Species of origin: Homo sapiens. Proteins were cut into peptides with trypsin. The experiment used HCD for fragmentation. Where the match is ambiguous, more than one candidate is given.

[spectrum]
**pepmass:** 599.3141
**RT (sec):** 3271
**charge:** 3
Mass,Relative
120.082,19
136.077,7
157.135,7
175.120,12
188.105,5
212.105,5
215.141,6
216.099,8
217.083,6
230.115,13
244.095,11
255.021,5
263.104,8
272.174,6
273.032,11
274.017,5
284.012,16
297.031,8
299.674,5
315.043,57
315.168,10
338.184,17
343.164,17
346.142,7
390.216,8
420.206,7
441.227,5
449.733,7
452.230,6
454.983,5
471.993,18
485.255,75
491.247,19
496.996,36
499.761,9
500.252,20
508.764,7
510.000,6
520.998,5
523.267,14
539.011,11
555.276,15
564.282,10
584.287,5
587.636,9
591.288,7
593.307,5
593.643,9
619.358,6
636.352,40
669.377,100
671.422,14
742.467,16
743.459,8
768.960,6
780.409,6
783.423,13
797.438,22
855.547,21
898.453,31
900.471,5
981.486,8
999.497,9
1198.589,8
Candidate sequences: {"NTVHAIFDTQAIFYR": 0.99}
Modifications: none
Monoisotopic mass: 1794.9053 Da
Precursor mass error: +8.4 ppm
Protein's organism: Homo sapiens
Observed mass: 1794.920 Da
Order taken from the database: N1-T2
Fragment matches: 175.120 y1, 338.184 y2, 485.255 y3, 299.674 y4++, 669.377 y5, 797.438 y6, 216.099 b2, 315.168 b3, 452.230 b4, 523.267 b5, 636.352 b6, 783.423 b7, 898.453 b8, 449.733 b8++, 999.497 b9, 500.252 b9++, 564.282 b10++, 1198.589 b11, 780.409 y6-NH3, 981.486 b9-H2O, 491.247 b9-H2O++, 555.276 b10-H2O++, 591.288 b11-NH3++, 188.105 a2, 593.307 precursor-H2O+++, 593.643 precursor-NH3+++, 212.105 internal TQ-H2O, 217.083 internal DT, 230.115 internal TQ, 263.104 internal FD, 120.082 imm. F, 136.077 imm. Y